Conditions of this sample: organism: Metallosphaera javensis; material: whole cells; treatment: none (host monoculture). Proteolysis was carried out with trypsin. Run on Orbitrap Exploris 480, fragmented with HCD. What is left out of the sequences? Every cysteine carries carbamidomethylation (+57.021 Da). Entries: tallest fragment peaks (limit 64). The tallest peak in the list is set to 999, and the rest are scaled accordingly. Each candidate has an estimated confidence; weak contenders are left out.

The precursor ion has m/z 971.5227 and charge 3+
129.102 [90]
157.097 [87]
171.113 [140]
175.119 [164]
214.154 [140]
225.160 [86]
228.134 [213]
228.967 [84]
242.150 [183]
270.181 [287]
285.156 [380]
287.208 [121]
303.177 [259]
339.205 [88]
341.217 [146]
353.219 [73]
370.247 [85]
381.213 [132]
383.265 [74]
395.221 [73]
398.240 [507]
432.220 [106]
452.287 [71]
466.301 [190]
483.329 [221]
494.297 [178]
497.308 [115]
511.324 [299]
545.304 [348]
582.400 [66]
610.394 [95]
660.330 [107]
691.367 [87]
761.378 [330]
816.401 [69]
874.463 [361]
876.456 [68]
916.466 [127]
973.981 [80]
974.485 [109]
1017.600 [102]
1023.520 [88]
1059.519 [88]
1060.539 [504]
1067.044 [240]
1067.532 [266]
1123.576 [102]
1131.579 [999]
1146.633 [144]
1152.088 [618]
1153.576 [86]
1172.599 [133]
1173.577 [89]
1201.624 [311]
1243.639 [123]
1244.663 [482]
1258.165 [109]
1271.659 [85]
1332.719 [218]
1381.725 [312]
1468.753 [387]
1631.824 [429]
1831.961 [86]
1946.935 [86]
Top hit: LGVQLVGLSVDSIYSHIAWLTDIEQR - very high
Modifications: none; Calculated monoisotopic mass: 2911.5444 Da; Explained intensity: 80%; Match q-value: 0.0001; Precursor neutral mass: 2911.546 Da
Labelled peaks:
129.102 [90] = internal-GV-CO
157.097 [87] = internal-GV
171.113 [140] = b(2)
175.119 [164] = y(1)
214.154 [140] = internal-QL-CO
225.160 [86] = ?
228.134 [213] = internal-VQ
228.967 [84] = ?
242.150 [183] = internal-QL
270.181 [287] = b(3)
285.156 [380] = internal-GVQ
287.208 [121] = ?
303.177 [259] = y(2)
339.205 [88] = ?
341.217 [146] = internal-VQL
353.219 [73] = ?
370.247 [85] = a(4)
381.213 [132] = b(4)-NH3
383.265 [74] = internal-LVGL
395.221 [73] = ?
398.240 [507] = b(4)
432.220 [106] = y(3)
452.287 [71] = ?
466.301 [190] = ?
483.329 [221] = a(5)
494.297 [178] = b(5)-NH3
497.308 [115] = ?
511.324 [299] = b(5)
545.304 [348] = y(4)
582.400 [66] = a(6)
610.394 [95] = b(6)
660.330 [107] = y(5)
691.367 [87] = y(11)(2+)
761.378 [330] = y(6)
816.401 [69] = ?
874.463 [361] = y(7)
876.456 [68] = ?
916.466 [127] = y(15)(2+)
973.981 [80] = y(16)(2+)
974.485 [109] = y(16)(2+) iso1
1017.600 [102] = ?
1023.520 [88] = y(17)(2+)
1059.519 [88] = ?
1060.539 [504] = y(8)
1067.044 [240] = y(18)(2+)
1067.532 [266] = ?
1123.576 [102] = y(19)(2+)
1131.579 [999] = y(9)
1146.633 [144] = ?
1152.088 [618] = y(20)(2+)
1153.576 [86] = ?
1172.599 [133] = ?
1173.577 [89] = ?
1201.624 [311] = y(21)(2+)
1243.639 [123] = ?
1244.663 [482] = y(10)
1258.165 [109] = y(22)(2+)
1271.659 [85] = ?
1332.719 [218] = ?
1381.725 [312] = y(11)
1468.753 [387] = y(12)
1631.824 [429] = y(13)
1831.961 [86] = ?
1946.935 [86] = ?